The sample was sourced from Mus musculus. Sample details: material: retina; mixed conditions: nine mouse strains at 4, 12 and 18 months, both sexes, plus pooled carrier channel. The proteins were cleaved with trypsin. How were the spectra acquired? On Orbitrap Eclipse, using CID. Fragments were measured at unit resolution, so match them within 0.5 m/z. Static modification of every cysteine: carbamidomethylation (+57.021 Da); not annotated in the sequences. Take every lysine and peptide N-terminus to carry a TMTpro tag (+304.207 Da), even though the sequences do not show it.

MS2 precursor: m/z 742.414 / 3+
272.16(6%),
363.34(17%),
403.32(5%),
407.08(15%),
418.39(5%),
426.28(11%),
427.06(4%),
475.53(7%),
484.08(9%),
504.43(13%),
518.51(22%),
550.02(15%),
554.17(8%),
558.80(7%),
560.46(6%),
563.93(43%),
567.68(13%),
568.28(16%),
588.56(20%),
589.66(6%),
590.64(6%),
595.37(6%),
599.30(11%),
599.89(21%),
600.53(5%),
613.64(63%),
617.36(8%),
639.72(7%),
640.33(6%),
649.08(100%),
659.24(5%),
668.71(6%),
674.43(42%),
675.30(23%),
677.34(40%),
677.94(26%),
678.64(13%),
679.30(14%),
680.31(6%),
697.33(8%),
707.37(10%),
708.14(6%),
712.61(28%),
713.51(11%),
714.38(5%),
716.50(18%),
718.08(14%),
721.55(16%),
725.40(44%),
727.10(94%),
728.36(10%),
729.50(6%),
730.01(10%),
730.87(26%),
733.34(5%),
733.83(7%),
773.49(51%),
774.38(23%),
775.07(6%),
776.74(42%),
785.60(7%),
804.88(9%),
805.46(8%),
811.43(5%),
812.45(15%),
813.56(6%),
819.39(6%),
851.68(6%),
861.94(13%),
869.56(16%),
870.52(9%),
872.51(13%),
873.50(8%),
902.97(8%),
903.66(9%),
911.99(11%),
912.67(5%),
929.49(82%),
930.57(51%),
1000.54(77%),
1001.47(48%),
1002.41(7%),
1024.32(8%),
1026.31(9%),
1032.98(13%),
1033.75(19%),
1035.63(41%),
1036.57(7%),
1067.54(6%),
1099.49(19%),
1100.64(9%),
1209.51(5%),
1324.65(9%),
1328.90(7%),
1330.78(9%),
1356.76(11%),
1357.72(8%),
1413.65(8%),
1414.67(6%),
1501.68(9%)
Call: IGLHSGPCVAGVVGLTMPR
Match probability: 99%
Chemical formula: C91[13C]7H166N26[15N]2O26S2
Source protein: Retinal guanylyl cyclase 1 (Gucy2e, P52785)
Residues: 980-998
Taxon: Mus musculus
Measured neutral mass: 2224.220 Da
Identified fragments: {"272.16": "y2", "403.32": "y3", "504.43": "y4", "617.36": "y5", "674.43": "y6", "773.49": "y7", "872.51": "y8", "929.49": "y9", "1000.54": "y10", "1099.49": "y11", "1356.76": "y13", "679.30": "y13^2+", "1413.65": "y14", "819.39": "y16^2+", "418.39": "b1", "588.56": "b3", "725.40": "b4", "363.34": "b4^2+", "812.45": "b5", "407.08": "b5^2+", "869.56": "b6", "484.08": "b7^2+", "563.93": "b8^2+", "613.64": "b9^2+", "649.08": "b10^2+", "677.34": "b11^2+", "727.10": "b12^2+", "776.74": "b13^2+", "804.88": "b14^2+", "861.94": "b15^2+", "911.99": "b16^2+", "1026.31": "b18^2+", "599.30": "y5-18", "718.08": "b12-18^2+", "902.97": "b16-18^2+", "560.46": "a3", "707.37": "y14^2+ or b4-18", "589.66": "b3 iso1", "675.30": "y6 iso1", "774.38": "y7 iso1", "813.56": "b5 iso1", "870.52": "b6 iso1", "873.50": "y8 iso1", "930.57": "y9 iso1", "1001.47": "y10 iso1", "1100.64": "y11 iso1", "1357.72": "y13 iso1", "1414.67": "y14 iso1"}